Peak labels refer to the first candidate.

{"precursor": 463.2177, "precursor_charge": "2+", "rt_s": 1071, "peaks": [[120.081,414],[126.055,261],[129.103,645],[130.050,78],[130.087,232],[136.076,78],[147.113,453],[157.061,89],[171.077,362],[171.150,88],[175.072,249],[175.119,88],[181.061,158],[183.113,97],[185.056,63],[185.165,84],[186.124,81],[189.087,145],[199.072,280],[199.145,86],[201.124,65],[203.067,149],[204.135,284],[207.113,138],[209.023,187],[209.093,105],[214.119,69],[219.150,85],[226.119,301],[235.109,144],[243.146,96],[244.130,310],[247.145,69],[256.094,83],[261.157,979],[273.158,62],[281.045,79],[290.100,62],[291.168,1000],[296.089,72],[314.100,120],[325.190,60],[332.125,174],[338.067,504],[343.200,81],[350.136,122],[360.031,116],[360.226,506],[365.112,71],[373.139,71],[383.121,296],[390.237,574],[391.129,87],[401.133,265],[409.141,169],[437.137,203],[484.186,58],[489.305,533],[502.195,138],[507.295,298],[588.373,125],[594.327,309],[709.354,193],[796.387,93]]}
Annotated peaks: 261.157: y2, 129.103: y1-18, 360.226: y3, 147.113: y1, 120.081: imm(F), 244.130: y2-17, 594.327: y5, 507.295: y4, 199.072: b2-18, 401.133: b4-18, 130.087: y1-17, 709.354: y6, 332.125: int DSF-18, 189.087: a2, 350.136: int DSF, 314.100: b3-18, 243.146: y2-18, 796.387: y7, 343.200: y3-17, 290.100: int SDS
Candidate: ESDSFVNK (prob. 99%)
Modified residues: none
Matched intensity: 43%
Backbone bonds with an ion: 7 of 7
Protein match: SD17909p (Cnx99A, Q86P47)
Protein's organism: Drosophila melanogaster
Observed mass: 924.421 Da
Stretches of unproven order: none

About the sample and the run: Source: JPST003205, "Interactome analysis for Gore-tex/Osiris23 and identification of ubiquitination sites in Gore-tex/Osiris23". The sample analysed here came from Drosophila melanogaster. The sample: strain: Schneider 2 (S2) cells; material: cultured cells; medium: Sf-900II serum-free medium. Cleavage enzyme: trypsin.